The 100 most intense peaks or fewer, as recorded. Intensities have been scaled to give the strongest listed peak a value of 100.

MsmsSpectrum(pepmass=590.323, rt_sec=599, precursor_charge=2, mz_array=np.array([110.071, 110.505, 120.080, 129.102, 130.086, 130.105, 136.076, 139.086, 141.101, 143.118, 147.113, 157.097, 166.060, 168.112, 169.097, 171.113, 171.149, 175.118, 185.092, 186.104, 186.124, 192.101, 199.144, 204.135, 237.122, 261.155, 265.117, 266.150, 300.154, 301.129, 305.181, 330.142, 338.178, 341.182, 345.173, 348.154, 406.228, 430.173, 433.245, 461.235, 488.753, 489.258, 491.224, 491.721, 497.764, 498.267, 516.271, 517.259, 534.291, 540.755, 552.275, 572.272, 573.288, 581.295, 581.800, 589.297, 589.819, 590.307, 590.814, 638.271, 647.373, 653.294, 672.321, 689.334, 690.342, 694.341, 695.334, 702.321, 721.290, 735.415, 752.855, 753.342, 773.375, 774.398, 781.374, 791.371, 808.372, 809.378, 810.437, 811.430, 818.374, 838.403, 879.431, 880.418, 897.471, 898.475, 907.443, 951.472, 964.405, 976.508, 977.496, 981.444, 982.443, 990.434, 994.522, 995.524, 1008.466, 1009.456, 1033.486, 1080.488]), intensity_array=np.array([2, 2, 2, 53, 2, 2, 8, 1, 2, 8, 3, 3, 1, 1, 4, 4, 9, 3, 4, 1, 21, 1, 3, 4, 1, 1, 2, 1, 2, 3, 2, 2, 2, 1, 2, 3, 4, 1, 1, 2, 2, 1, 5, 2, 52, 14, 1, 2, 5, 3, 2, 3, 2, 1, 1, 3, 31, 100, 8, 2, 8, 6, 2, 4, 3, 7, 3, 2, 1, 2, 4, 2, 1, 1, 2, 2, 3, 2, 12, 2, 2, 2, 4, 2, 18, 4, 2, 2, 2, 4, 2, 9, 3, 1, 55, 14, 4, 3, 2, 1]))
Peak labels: 129.10 = y1-H2O; 130.09 = y1-NH3; 130.11 = y1-H2O 13C; 136.08 = Imm-Y; 147.11 = y1; 157.10 = int. PS-CO; 168.11 = b2-H2O; 169.10 = b2-NH3; 185.09 = int. PS; 186.12 = b2; 204.14 = y2; 266.15 = b3-NH3; 305.18 = y3; 348.15 = int. PSY; 406.23 = y4; 497.76 = y9 2+; 498.27 = y9 2+ 13C; 517.26 = y5-NH3; 534.29 = y5; 589.30 = int. PSYIQ; 647.37 = y6; 690.34 = int. PSYIQT; 810.44 = y7; 897.47 = y8; 898.48 = y8 13C; 976.51 = b9; 977.50 = y9-NH3; 994.52 = y9; 995.52 = y9 13C
Best hit: GKPSYIQTTGK
P(correct): 99%
Calculated monoisotopic mass: 1178.6295 Da
Matched intensity: 50%
Bonds covered: 9 of 10
Species: Cellulophaga lytica
Residues the ladder does not order: G1-K2
Probable second peptide in the scan: VVYEHYQNK, charge 2, m/z 590.30; its peaks: 199.14 = b2; 261.16 = y2; 552.28 = y4; 689.33 = y5; 791.37 = b6; 981.44 = y7

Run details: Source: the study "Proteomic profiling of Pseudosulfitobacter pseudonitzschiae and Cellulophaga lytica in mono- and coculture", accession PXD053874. Species listed for the study: Cellulophaga lytica and Pseudosulfitobacter pseudonitzschiae. Experimental condition: material: cells from agar colonies; medium: RMAR agar (1.2% agar). Protease used: trypsin. Tandem mass spectra were obtained on Orbitrap Exploris 480 by means of HCD fragmentation.